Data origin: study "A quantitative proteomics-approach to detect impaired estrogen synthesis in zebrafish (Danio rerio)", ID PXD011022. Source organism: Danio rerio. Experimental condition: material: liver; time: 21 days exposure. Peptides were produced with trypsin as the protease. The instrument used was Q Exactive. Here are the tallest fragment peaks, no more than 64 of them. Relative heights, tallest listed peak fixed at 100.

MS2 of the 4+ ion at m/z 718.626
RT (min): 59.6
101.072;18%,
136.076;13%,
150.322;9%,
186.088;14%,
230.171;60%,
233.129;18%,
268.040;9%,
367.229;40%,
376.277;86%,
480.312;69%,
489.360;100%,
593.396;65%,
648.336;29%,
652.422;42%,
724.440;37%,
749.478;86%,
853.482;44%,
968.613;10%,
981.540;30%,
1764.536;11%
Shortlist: {"(+229.16)-HIIMEQGQEILQGDEGDPYLK(+229.16)": "very strong"}
Modifications: a TMT 6/10/11-plex tag on the N-terminus and a TMT 6/10/11-plex tag on K21
Elemental formula: C121[13C]8H205N29[15N]2O40S
Share of listed intensity explained: 93%
Backbone bonds with an ion: 11 of 20
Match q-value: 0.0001
Measured neutral mass: 2870.475 Da
Peak annotations:
101.072	immonium Q
136.076	immonium Y
186.088	QG internal
230.171	tag ion
367.229	b1
376.277	y1
480.312	b2
489.360	y2
593.396	b3
648.336	b9^2
652.422	y3
724.440	b4
749.478	y4
853.482	b5
981.540	b6